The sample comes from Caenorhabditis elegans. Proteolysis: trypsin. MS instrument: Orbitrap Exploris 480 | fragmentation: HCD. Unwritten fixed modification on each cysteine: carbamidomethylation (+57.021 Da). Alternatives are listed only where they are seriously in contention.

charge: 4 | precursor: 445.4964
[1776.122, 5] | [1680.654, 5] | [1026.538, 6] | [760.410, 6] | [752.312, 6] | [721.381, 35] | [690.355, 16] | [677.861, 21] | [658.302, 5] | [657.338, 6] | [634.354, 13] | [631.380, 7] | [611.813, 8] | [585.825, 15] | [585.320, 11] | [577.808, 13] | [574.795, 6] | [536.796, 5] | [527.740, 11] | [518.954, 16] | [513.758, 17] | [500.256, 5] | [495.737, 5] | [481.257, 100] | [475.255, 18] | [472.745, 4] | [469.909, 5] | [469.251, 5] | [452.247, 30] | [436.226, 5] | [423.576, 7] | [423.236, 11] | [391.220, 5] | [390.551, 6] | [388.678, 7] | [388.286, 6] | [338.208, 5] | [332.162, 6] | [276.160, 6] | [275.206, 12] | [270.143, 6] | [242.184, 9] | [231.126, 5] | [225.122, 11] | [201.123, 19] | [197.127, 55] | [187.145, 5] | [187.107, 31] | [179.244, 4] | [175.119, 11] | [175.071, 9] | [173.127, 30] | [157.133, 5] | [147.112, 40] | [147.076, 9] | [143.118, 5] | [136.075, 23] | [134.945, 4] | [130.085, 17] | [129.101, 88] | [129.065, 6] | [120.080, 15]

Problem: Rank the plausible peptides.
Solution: [Gln->pyro-Glu]-QLISSLKHEENELKK (0.99)

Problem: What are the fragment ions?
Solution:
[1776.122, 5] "n/a" | [1680.654, 5] "n/a" | [1026.538, 6] "y8" | [760.410, 6] "y6" | [752.312, 6] "n/a" | [721.381, 35] "y12²⁺" | [690.355, 16] "n/a" | [677.861, 21] "y11²⁺" | [658.302, 5] "n/a" | [657.338, 6] "n/a" | [634.354, 13] "y10²⁺" | [631.380, 7] "y5" | [611.813, 8] "n/a" | [585.825, 15] "n/a" | [585.320, 11] "n/a" | [577.808, 13] "y9²⁺" | [574.795, 6] "b10²⁺" | [536.796, 5] "n/a" | [527.740, 11] "n/a" | [518.954, 16] "y13³⁺" | [513.758, 17] "y8²⁺" | [500.256, 5] "n/a" | [495.737, 5] "n/a" | [481.257, 100] "y12³⁺" | [475.255, 18] "n/a" | [472.745, 4] "n/a" | [469.909, 5] "n/a" | [469.251, 5] "n/a" | [452.247, 30] "y11³⁺" | [436.226, 5] "y7-H2O²⁺" | [423.576, 7] "n/a" | [423.236, 11] "y10³⁺" | [391.220, 5] "n/a" | [390.551, 6] "n/a" | [388.678, 7] "n/a" | [388.286, 6] "y3" | [338.208, 5] "b3" | [332.162, 6] "n/a" | [276.160, 6] "n/a" | [275.206, 12] "y2" | [270.143, 6] "n/a" | [242.184, 9] "internal-LK" | [231.126, 5] "n/a" | [225.122, 11] "b2" | [201.123, 19] "internal-IS" | [197.127, 55] "a2" | [187.145, 5] "n/a" | [187.107, 31] "n/a" | [179.244, 4] "n/a" | [175.119, 11] "n/a" | [175.071, 9] "internal-SS" | [173.127, 30] "internal-IS-CO" | [157.133, 5] "n/a" | [147.112, 40] "y1" | [147.076, 9] "internal-SS-CO" | [143.118, 5] "n/a" | [136.075, 23] "n/a" | [134.945, 4] "n/a" | [130.085, 17] "y1-NH3" | [129.101, 88] "y1-H2O" | [129.065, 6] "n/a" | [120.080, 15] "n/a"